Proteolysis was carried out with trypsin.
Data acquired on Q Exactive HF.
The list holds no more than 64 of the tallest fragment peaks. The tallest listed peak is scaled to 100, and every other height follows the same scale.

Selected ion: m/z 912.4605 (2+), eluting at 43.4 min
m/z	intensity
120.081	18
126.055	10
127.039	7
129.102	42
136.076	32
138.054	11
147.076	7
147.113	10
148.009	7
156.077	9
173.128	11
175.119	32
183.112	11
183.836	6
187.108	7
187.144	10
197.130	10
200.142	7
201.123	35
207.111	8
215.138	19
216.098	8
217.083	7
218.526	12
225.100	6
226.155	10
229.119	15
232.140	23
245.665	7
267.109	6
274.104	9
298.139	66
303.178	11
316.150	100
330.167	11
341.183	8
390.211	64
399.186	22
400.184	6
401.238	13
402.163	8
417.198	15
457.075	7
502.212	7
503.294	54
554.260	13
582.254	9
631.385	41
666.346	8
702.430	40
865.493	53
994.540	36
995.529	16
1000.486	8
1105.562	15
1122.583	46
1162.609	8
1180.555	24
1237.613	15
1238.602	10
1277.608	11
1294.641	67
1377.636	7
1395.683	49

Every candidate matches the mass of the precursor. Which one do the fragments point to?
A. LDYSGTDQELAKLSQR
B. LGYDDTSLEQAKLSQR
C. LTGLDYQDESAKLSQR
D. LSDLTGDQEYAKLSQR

LSDLTGDQEYAKLSQR, candidate D.

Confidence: very high, 99%
Annotation: 136.076: Y immonium, 173.128: a2, 175.119: y1, 183.112: b2-H2O, 187.144: internal LT-CO, 197.130: internal LT-H2O, 201.123: b2, 215.138: internal LT, 216.098: internal SQ, 229.119: internal DL, 274.104: internal TGD, 298.139: b3-H2O, 303.178: y2, 316.150: b3, 330.167: internal DLT, 390.211: y3, 402.163: internal TGDQ, 417.198: internal SDLT, 503.294: y4, 631.385: y5, 702.430: y6, 865.493: y7, 994.540: y8, 1105.562: y9-NH3, 1122.583: y9, 1237.613: y10, 1277.608: y11-NH3, 1294.641: y11, 1395.683: y12